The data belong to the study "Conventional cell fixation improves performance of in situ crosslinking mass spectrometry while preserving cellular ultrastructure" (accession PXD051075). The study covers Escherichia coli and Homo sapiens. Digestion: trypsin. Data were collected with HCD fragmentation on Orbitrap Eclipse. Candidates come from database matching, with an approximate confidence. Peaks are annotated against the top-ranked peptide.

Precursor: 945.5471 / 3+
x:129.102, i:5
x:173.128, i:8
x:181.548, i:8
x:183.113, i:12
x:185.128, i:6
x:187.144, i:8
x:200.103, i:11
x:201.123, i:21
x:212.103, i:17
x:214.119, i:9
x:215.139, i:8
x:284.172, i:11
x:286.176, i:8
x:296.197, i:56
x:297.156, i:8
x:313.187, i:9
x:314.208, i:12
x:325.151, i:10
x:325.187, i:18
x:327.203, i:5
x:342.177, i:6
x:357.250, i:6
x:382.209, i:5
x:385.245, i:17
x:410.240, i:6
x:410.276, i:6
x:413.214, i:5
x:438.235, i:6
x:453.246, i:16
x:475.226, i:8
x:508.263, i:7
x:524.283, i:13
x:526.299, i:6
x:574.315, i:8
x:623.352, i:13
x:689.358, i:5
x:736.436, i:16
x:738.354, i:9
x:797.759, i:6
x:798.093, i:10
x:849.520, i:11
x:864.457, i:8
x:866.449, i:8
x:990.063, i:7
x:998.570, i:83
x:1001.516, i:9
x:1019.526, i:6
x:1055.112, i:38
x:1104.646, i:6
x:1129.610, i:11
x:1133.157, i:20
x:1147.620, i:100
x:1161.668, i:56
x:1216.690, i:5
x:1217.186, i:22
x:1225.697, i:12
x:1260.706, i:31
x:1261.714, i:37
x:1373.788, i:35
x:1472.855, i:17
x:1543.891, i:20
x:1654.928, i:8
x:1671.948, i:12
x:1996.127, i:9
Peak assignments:
284.172,y2
508.263,y4
738.354,y6
866.449,y7
1147.620,y9
574.315,y9^2
1260.706,y10
1373.788,y11
1472.855,y12
1543.891,y13
1671.948,y14
1996.127,y17
998.570,y17^2
1055.112,y18^2
1104.646,y19^2
1133.157,y20^2
1161.668,y21^2
1225.697,y22^2
201.123,b2
314.208,b3
385.245,b4
129.102,y1-H2O
1129.610,y9-H2O
1654.928,y14-NH3
990.063,y17-NH3^2
1216.690,y22-H2O^2
1217.186,y22-NH3^2
183.113,b2-H2O
296.197,b3-H2O
173.128,a2
357.250,a4
185.128,int. IA
187.144,int. TI-CO
200.103,int. AQ
212.103,int. PN
214.119,int. GGV
215.139,int. TI
286.176,int. TIA
313.187,int. IAQ
325.187,int. LPN
327.203,int. GGVL
342.177,int. QGGV
410.276,int. PK[Propionyl]K
453.246,int. PNIQ
524.283,int. PNIQA
623.352,int. PNIQAV
1261.714,y10 isotope
ID: VTIAQGGVLPNIQAVLLPK[Propionyl]KTESHHK
Confidence: likely, 80%